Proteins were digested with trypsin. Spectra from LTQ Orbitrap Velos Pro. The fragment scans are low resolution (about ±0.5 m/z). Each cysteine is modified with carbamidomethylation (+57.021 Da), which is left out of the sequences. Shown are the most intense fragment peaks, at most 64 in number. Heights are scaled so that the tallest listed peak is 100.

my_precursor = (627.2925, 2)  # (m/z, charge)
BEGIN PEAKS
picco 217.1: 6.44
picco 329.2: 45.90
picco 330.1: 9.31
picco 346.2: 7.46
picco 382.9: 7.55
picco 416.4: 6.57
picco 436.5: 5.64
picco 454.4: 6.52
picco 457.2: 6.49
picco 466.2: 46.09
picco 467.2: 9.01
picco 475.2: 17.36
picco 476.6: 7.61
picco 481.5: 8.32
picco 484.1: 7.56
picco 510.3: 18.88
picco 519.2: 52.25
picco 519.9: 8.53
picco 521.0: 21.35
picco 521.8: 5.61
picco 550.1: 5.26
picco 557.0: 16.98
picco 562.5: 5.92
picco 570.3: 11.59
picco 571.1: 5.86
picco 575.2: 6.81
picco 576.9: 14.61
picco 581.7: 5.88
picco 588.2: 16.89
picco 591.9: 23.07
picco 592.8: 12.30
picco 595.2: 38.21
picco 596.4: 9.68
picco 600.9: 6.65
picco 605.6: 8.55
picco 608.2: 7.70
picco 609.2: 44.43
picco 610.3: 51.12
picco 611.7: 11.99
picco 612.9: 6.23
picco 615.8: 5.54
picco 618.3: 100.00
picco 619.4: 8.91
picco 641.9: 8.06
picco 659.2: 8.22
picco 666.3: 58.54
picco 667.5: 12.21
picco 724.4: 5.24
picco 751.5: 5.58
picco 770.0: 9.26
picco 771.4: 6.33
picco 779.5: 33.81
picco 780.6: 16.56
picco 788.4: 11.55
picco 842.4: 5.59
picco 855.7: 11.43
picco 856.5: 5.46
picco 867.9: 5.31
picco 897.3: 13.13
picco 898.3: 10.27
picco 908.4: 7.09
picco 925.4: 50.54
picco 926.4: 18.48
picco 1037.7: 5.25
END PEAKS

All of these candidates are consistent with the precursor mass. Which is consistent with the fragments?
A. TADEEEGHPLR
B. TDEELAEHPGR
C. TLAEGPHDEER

B: TDEELAEHPGR. Match counts for b and y ions: 2 for A, 17 for B and 3 for C.

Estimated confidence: almost certain, 99%
Fragment assignments: 329.2 -> y_3 | 466.2 -> y_4 | 595.2 -> y_5 | 666.3 -> y_6 | 779.5 -> y_7 | 519.2 -> y_9++ | 576.9 -> y_10++ | 217.1 -> b_2 | 346.2 -> b_3 | 475.2 -> b_4 | 588.2 -> b_5 | 659.2 -> b_6 | 788.4 -> b_7 | 925.4 -> b_8 | 457.2 -> b_4-H2O | 570.3 -> b_5-H2O | 618.3 -> parent-H2O++ | 467.2 -> y_4 isotope | 667.5 -> y_6 isotope | 780.6 -> y_7 isotope | 926.4 -> b_8 isotope